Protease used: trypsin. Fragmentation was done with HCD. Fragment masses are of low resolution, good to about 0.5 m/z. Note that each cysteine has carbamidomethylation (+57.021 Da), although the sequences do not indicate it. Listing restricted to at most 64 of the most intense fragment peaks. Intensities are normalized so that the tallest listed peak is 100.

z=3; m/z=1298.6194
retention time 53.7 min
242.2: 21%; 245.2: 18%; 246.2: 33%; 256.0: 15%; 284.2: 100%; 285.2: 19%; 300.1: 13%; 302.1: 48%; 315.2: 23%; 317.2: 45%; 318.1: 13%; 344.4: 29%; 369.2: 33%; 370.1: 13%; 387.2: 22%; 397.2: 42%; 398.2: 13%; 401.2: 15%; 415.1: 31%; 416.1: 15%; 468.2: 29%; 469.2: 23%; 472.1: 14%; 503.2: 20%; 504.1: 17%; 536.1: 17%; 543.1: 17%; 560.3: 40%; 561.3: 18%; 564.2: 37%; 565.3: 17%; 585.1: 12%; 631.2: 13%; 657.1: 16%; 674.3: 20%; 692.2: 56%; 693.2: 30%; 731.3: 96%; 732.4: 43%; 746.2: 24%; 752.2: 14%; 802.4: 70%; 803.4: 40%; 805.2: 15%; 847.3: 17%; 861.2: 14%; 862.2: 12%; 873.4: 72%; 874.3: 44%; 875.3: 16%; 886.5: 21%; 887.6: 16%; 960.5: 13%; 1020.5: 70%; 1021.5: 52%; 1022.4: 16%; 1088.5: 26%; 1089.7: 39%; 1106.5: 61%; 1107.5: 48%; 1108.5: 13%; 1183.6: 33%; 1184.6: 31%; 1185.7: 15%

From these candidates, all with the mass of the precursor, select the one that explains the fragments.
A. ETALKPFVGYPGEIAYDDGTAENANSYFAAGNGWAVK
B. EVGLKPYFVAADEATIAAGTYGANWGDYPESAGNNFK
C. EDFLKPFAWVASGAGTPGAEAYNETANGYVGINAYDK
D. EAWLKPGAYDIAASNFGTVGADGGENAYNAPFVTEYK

(A)

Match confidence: 99%
Annotation: 246.2 (y2) | 300.1 (y3-NH3) | 302.1 (b3) | 317.2 (y3) | 387.2 (a4) | 415.1 (b4) | 503.2 (y4) | 560.3 (y5) | 561.3 (y5 iso1) | 674.3 (y6) | 731.3 (y7) | 732.4 (y7 iso1) | 802.4 (y8) | 803.4 (y8 iso1) | 873.4 (y9) | 874.3 (y9 iso1) | 886.5 (b8) | 1020.5 (y10) | 1021.5 (y10 iso1) | 1088.5 (b10-H2O) | 1106.5 (b10) | 1107.5 (b10 iso1) | 1183.6 (y11) | 1184.6 (y11 iso1)